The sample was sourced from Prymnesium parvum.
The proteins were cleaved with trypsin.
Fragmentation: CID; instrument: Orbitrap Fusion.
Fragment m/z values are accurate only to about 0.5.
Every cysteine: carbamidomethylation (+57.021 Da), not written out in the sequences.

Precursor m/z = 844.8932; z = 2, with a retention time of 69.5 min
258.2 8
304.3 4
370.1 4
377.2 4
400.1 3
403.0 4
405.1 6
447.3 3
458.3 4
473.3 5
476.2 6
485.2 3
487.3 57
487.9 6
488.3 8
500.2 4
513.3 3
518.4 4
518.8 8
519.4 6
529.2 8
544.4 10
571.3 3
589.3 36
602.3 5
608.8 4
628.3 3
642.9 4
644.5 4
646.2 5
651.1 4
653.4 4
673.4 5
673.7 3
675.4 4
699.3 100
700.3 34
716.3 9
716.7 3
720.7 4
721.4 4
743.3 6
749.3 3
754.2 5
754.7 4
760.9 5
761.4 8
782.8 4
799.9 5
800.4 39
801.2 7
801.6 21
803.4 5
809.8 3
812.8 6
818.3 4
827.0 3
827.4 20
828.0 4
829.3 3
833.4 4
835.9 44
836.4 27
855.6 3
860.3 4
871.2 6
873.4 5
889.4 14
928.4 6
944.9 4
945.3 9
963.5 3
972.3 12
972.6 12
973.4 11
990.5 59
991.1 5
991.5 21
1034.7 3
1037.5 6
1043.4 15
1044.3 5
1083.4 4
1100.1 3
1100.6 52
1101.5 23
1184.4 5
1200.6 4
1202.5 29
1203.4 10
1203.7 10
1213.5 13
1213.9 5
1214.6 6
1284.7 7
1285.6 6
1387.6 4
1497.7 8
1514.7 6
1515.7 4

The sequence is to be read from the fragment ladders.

The neutral mass of the precursor (m/z 844.8932, 2+) is 1687.772 Da.

With water plus a proton (19.018) as the starting point, the y ladder from the C-terminus reads:
y ion 487.3: +468.3 = a gap that this step does not resolve
y ion 602.3: +115.0 = D
y ion 699.3: +97.0 = P
y ion 800.4: +101.1 = T
y ion 928.4: +128.0 = K/Q
y ion 1043.4: +115.0 = D
y ion 1100.6: +57.2 = G
y ion 1213.5: +112.9 = L/I
y ion 1284.7: +71.2 = A
Final y -> MH+: 404.1 = a gap that this step does not resolve

Starting from a proton (1.007), the b series reads from the N-terminus:
b ion 258.2: +257.2 = perhaps A + W, or C(+57.02) + P, or E + K/Q, or R + T (order unknown)
b ion 405.1: +146.9 = F
b ion 476.2: +71.1 = A
b ion 589.3: +113.1 = L/I
b ion 761.4: +172.1 = perhaps A + T, or D + G (order unknown)
b ion 889.4: +128.0 = K/Q
b ion 990.5: +101.1 = T
b ion 1202.5: +212.0 = perhaps D + P, or L/I + V (order unknown)
b ion 1514.7: +312.2 = possibly R + R
What is left from the last b ion to MH+ less water: 156.1 = R

Reading, N- to C-terminus: [gap 257.2]FALGD(K/Q)TPD[gap 312.2]R (unresolved stretches are given as masses). Read L as L or I.

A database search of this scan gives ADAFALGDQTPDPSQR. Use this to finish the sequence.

257.2 Da is ADA, whose residues add up to 257.101.
312.2 Da is PSQ, whose residues add up to 312.143.
Whole peptide: calculated 1687.780 Da, measured 1687.772.

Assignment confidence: 0.99
Peak labels: b3 (258.2); a4 (377.2); b4 (405.1); b5-H2O (458.3); b5 (476.2); y4 (487.3); b6-H2O (571.3); b6 (589.3); y5 (602.3); b7-H2O (628.3); y12(2+) (642.9); y6 (699.3); y6 M+1 (700.3); y13(2+) (716.3); b8-H2O (743.3); b8 (761.4); y7 (800.4); prec-H2O(2+) (835.9); b9 (889.4); y8 (928.4); b10 (990.5); y9 (1043.4); y9 M+1 (1044.3); y10 (1100.6); y10 M+1 (1101.5); b12 (1202.5); b12 M+1 (1203.4); y11 (1213.5); y12 (1284.7); y12 M+1 (1285.6); b15-NH3 (1497.7); b15 (1514.7); b15 M+1 (1515.7)